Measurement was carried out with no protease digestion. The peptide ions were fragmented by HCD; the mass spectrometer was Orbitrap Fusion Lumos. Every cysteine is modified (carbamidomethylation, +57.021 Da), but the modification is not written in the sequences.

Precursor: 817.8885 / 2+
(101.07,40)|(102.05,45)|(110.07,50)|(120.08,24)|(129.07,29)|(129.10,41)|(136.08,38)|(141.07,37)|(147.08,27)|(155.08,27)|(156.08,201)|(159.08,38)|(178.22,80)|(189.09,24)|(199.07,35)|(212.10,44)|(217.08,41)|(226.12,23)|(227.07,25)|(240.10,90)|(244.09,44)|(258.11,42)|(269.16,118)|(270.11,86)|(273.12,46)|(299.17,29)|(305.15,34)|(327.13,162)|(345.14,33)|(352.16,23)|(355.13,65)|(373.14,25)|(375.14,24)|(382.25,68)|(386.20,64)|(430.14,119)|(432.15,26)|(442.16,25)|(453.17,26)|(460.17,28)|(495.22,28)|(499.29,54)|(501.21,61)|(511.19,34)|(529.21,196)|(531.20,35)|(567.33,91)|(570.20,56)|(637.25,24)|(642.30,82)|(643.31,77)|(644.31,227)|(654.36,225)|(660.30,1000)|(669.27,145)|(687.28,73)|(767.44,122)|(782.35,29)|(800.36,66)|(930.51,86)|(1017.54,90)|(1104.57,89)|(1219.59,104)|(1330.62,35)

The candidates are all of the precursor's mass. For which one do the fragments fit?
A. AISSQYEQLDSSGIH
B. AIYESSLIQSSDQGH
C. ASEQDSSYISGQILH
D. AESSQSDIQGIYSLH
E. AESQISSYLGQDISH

Best fit: C
Matched b and y ions: 2 for A, 1 for B, 12 for C, 3 for D and 2 for E.

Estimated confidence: 0.99
Peaks accounted for:
y1 156.08
y2 269.16
y3 382.25
y5 567.33
y6 654.36
y7 767.44
y8 930.51
y9 1017.54
y10 1104.57
y11 1219.59
b2 159.08
b5 531.20
y12-NH3 1330.62
b2-H2O 141.07
b3-H2O 270.11
int. SGQ 273.12
int. GQI 299.17
int. SEQ-H2O 327.13
int. SEQ 345.14
int. EQD-H2O 355.13
int. EQD 373.14
int. ISGQ 386.20
int. SEQD 460.17
imm(Q) 101.07
imm(E) 102.05
imm(H) 110.07
imm(Y) 136.08